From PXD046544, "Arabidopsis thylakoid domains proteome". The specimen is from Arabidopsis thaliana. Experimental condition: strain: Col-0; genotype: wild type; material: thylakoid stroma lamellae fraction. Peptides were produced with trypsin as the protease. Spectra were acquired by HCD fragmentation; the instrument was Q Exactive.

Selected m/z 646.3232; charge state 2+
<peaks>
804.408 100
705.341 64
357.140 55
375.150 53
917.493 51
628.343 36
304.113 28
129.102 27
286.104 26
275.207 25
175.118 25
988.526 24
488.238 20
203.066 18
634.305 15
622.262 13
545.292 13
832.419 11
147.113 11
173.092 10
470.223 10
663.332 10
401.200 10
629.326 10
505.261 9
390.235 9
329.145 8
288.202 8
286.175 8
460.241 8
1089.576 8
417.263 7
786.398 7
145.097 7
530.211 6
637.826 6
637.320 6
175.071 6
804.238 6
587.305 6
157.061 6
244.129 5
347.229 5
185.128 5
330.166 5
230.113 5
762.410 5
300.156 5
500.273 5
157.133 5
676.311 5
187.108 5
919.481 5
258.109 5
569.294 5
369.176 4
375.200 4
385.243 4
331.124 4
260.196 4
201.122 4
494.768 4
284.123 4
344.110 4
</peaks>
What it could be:
1. SDTAIVAEDDKK - near certain
Modifications: none; Calculated monoisotopic mass: 1290.6303 Da; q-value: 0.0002; Precursor neutral mass: 1290.632 Da; Order not shown by the fragments: S1-D2
Annotation: 129.102 -> y1-18, 145.097 -> TA-28 internal, 147.113 -> y1, 157.133 -> AI-28 internal, 173.092 -> TA internal, 175.071 -> a2, 185.128 -> AI internal, 203.066 -> b2, 244.129 -> DK internal, 275.207 -> y2, 286.104 -> b3-18, 286.175 -> TAI internal, 300.156 -> VAE internal, 304.113 -> b3, 357.140 -> b4-18, 375.150 -> b4, 385.243 -> TAIV internal, 390.235 -> y3, 401.200 -> DTAI internal, 460.241 -> a5, 470.223 -> b5-18, 488.238 -> b5, 494.768 -> y9^2, 505.261 -> y4, 545.292 -> y10^2, 569.294 -> b6-18, 587.305 -> b6, 634.305 -> y5, 637.320 -> prec-18^2, 637.826 -> prec-18^2 M+1, 705.341 -> y6, 786.398 -> y7-18, 804.408 -> y7, 917.493 -> y8, 988.526 -> y9, 1089.576 -> y10